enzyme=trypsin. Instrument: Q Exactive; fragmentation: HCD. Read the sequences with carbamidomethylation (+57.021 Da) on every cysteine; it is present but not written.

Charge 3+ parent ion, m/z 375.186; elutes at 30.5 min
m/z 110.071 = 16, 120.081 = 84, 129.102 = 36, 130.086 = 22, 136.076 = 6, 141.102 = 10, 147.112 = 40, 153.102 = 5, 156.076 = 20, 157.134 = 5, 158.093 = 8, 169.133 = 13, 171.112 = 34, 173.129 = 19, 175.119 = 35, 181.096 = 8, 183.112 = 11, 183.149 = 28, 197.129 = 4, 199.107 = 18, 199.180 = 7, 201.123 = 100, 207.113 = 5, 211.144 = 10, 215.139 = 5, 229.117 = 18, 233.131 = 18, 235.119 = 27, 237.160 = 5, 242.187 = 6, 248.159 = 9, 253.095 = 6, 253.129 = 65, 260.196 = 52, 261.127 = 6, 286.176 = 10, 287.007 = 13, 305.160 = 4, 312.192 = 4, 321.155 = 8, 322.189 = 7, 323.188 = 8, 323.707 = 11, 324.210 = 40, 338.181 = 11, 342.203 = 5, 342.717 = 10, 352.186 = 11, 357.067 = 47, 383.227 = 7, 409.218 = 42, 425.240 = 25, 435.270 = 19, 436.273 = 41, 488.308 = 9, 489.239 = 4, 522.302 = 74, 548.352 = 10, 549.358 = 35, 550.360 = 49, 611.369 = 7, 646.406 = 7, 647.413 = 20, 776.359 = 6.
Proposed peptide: FSLDHFETK, probability 90%
Modified residues: none | Calculated mass: 1122.5346 Da | Matched intensity: 17% | Bond coverage: 3 of 8 | Measured neutral mass: 1122.536 Da | Order not shown by the fragments: F1-L3, D4-E7
Fragment annotation: 120.081 F immonium; 147.112 y1; 129.102 y1-H2O; 130.086 y1-NH3; 110.071 H immonium; 248.159 y2; 776.359 y6; 207.113 a2